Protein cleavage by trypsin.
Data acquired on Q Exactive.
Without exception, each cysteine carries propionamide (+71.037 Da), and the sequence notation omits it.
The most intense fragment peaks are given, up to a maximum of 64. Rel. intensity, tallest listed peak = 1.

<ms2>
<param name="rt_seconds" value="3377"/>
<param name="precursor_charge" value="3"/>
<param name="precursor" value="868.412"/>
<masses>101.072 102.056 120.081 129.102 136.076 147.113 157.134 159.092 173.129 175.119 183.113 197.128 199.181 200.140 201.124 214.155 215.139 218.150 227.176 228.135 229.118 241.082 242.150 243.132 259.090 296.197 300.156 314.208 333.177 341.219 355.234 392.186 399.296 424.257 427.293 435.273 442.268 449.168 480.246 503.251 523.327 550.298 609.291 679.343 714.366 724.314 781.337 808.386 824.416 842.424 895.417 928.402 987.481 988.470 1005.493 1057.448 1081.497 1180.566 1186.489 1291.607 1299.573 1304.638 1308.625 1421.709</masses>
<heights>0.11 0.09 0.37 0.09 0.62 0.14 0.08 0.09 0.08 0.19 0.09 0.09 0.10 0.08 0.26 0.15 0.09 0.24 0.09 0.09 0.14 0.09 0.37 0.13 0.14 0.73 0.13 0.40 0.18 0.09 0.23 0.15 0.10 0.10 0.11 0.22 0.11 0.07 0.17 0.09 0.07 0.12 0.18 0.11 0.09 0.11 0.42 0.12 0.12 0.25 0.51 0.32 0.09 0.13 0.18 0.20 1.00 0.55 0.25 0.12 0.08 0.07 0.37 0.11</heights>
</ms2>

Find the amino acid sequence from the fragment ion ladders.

Since the precursor at m/z 868.412 has charge 3+, its neutral mass is 2602.214 Da.

Beginning at water plus a proton (19.018), read the y ions from the C-terminus:
y1 147.113: +128.095 = K
y2 218.150: +71.037 = A
y3 333.177: +115.027 = D
y4 480.246: +147.069 = F
y5 609.291: +129.045 = E
y6 724.314: +115.023 = D
y7 781.337: +57.023 = G
y8 928.402: +147.065 = F
y9 1057.448: +129.046 = E
y10 1186.489: +129.041 = E
y11 1299.573: +113.084 = L/I
Going from the last y ion to the whole peptide (MH+): 1303.65 = residues left unassigned

b series, N-terminal residue first, counted from a proton (1.007):
b2 242.150: +241.143 = possibly L/I + Q
b3 355.234: +113.084 = L/I
b? 714.366: +359.132 = residues left unassigned
b? 842.424: +128.058 = Q
b? 1005.493: +163.069 = Y
b? 1304.638: +299.145 = possibly L/I + W

Putting the steps together: [241.143]L[359.132]QY[299.145]LEEFGDEFDAK. This is not a full sequence. L stands for leucine or isoleucine, which have the same mass.

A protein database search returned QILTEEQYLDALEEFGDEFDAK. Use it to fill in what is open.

- QI: calculated 241.143, observed 241.143
- TEE: calculated 359.133, observed 359.132
- LDA: calculated 299.148, observed 299.145
Peptide mass: 2602.196 Da (calculated).

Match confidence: almost certain
Explained peaks:
101.072: a1
102.056: E immonium
120.081: F immonium
129.102: y1-18
136.076: Y immonium
147.113: y1
197.128: internal LT-18
199.181: internal IL-28
200.140: y2-18
201.124: y2-17
214.155: a2
215.139: internal LT
218.150: y2
227.176: internal IL
229.118: internal LD
242.150: b2
243.132: internal LE
300.156: internal LDA
333.177: y3
355.234: b3
449.168: internal EFGD
480.246: y4
609.291: y5
714.366: b6
724.314: y6
781.337: y7
824.416: b7-18
842.424: b7
928.402: y8
987.481: b8-18
988.470: b8-17
1005.493: b8
1057.448: y9
1186.489: y10
1299.573: y11
1304.638: b11